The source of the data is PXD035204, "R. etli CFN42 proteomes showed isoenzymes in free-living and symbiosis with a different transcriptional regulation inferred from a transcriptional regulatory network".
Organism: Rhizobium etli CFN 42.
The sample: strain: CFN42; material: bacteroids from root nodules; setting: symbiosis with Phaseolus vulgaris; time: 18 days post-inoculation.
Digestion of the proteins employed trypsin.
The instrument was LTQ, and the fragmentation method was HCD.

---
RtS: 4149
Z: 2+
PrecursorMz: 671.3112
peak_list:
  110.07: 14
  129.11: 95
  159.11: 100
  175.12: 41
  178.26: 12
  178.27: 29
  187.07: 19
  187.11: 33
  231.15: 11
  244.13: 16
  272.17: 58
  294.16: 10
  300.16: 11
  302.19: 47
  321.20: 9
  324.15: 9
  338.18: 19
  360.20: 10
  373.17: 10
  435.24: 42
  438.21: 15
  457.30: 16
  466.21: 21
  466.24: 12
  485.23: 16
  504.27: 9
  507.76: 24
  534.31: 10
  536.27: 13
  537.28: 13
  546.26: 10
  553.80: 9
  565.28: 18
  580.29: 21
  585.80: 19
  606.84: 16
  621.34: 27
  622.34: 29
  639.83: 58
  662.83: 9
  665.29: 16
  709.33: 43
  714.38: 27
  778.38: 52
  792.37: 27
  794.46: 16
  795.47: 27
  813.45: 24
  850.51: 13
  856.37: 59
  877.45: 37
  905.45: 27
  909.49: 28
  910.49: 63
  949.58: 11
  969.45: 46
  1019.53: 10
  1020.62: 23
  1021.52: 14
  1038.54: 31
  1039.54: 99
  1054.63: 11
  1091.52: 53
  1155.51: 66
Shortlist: {"SVGELM[Oxidation]ENQYR": "99%"}
Modified residues: oxidation on M6 | Elemental formula: C55H88N16O21S | Intensity explained: 34% | Bonds covered: 9 of 10 | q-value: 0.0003 | Protein: DNA-directed RNA polymerase subunit beta (rpoB, Q2K9M4) | Order taken from the database: S1-V2
Peak identities: 175.12 (y1) | 338.18 (y2) | 466.24 (y3) | 580.29 (y4) | 709.33 (y5) | 856.37 (y6) | 969.45 (y7) | 485.23 (y7^2) | 1155.51 (y9) | 187.11 (b2) | 244.13 (b3) | 373.17 (b4) | 792.37 (y6-CH4SO) | 905.45 (y7-CH4SO) | 1091.52 (y9-CH4SO) | 159.11 (a2) | 300.16 (GEL internal)